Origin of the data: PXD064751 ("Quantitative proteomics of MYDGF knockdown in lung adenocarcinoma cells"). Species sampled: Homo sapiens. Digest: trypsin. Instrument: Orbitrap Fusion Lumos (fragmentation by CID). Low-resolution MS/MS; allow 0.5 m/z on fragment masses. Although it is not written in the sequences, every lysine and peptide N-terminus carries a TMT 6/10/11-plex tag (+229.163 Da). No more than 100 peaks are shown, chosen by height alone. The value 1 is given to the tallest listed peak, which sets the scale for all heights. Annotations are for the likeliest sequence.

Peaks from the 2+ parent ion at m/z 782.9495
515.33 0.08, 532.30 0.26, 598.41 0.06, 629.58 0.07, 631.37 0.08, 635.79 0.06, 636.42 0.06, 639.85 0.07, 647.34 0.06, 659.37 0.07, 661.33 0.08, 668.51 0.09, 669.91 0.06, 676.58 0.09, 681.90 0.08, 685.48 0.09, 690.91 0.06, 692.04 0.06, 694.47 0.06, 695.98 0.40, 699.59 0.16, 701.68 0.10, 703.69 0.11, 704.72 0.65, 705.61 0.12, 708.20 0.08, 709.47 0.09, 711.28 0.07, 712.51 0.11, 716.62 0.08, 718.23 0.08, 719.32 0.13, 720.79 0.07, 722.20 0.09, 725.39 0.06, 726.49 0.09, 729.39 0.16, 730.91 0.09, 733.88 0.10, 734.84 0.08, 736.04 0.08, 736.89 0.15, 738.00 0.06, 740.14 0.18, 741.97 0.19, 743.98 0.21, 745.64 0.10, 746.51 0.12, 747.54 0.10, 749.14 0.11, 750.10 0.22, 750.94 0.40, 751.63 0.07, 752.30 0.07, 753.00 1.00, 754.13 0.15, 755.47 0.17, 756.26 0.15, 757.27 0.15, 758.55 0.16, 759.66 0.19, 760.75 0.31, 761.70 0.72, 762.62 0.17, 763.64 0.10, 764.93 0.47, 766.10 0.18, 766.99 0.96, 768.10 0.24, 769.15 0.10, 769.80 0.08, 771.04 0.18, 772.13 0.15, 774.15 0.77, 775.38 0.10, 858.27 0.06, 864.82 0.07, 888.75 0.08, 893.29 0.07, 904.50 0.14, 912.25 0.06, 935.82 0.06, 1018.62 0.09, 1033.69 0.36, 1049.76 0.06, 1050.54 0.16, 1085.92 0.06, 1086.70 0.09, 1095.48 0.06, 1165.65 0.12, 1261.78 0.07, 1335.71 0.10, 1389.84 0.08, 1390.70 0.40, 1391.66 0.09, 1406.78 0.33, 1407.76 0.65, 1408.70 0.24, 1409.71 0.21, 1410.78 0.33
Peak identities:
y4-NH3 515.33
y4 532.30
y8++ 639.85
y5 661.33
b8++ 695.98
parent-H2O++ 774.15
b4 904.50
y6 1018.62
b5 1033.69
y7 1165.65
b8 1390.70
b8 isotope 1391.66
Ranking:
- GLFKENNER (confidence 90%)
Molecular formula: C63[13C]8H115N17[15N]2O20 | Theoretical neutral mass: 1563.8775 Da | Explained intensity: 17% | Bond coverage: 6 of 8 | Source protein: Integrin alpha-2 (ITGA2, P17301) | Precursor neutral mass: 1563.884 Da